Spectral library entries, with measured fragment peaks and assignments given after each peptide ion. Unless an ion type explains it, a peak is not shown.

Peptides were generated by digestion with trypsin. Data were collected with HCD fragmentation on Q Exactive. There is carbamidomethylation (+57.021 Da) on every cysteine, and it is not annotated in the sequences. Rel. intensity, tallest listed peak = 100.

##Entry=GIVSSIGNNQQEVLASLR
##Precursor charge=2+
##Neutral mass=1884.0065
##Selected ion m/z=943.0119
m/z (Th)  Abundance  annotation
187.11  23  int VS
201.12  6  int SI
270.18  15  b3
284.20  5  int VLA
288.20  13  y2
345.18  5  int SSIG
357.21  4  b4
375.24  35  y3
426.24  4  b5-H2O
446.27  34  y4
559.36  34  y5
658.43  25  y6
787.47  18  y7
898.49  5  y8-NH3
915.52  25  y8
1026.55  5  y9-NH3
1043.58  17  y9
1157.63  25  y10
1254.66  5  y11-NH3
1271.67  18  y11
1311.67  16  y12-NH3
1328.69  100  y12
1441.79  18  y13
1528.80  12  y14
1615.82  14  y15
Certainty: near certain, 99%

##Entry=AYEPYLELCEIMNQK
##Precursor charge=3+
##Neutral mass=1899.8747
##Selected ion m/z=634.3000
m/z (Th)  Abundance  annotation
207.11  100  a2
235.11  39  b2
257.16  7  y2-H2O
258.15  11  y2-NH3
275.17  9  y2
372.19  20  y3-NH3
389.22  49  y3
520.25  57  y4
624.27  8  b5
762.38  24  y6
866.38  6  b7
905.40  8  y7-NH3
922.41  25  y7
1035.49  6  y8
Certainty: near certain, 99%